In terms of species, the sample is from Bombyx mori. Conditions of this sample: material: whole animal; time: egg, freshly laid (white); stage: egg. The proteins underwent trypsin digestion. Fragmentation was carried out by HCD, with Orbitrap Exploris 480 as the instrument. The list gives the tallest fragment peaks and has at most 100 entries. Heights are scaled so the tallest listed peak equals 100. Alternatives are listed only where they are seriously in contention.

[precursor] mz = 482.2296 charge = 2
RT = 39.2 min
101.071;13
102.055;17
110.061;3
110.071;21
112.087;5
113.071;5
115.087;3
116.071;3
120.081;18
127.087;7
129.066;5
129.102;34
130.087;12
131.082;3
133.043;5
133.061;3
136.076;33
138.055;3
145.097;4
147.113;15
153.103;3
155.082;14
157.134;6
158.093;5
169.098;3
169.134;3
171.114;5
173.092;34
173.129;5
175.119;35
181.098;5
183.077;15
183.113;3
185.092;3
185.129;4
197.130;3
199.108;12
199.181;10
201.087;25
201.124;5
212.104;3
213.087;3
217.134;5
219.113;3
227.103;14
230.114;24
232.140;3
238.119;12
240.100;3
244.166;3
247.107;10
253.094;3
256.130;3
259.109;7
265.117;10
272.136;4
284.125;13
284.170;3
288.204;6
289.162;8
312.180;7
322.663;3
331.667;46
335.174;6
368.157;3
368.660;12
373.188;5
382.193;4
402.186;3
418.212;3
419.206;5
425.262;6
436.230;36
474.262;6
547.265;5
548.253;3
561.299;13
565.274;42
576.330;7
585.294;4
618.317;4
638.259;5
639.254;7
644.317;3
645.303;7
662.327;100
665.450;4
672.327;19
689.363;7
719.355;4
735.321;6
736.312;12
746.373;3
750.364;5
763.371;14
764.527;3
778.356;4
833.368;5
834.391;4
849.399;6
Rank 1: EATPEFNR (confidence 99%)
Molecular formula: C41H62N12O15
Calculated mass: 962.4458 Da
Error: -1.2 ppm
Cleavages seen: 6 of 7
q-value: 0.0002
Protein: Alanine--glyoxylate aminotransferase 2, mitochondrial (A0A8R1WNA8)
Protein positions: 768-775
Species: Bombyx mori
Order not shown by the fragments: E1-A2
Peak annotations: 102.055 = a1 | 112.087 = immonium R-NH3 | 120.081 = immonium F | 158.093 = y1-NH3 | 171.114 = int TP-CO | 173.092 = a2 | 175.119 = y1 | 181.098 = int TP-H2O | 183.077 = b2-H2O | 199.108 = int TP | 201.087 = b2 | 227.103 = int PE | 272.136 = y2-NH3 | 284.125 = b3-H2O | 289.162 = y2 | 322.663 = y5-H2O++ | 331.667 = y5++ | 373.188 = y6-H2O++ | 382.193 = y6++ | 419.206 = y3-NH3 | 436.230 = y3 | 547.265 = y4-H2O | 565.274 = y4 | 644.317 = y5-H2O | 645.303 = y5-NH3 | 662.327 = y5 | 763.371 = y6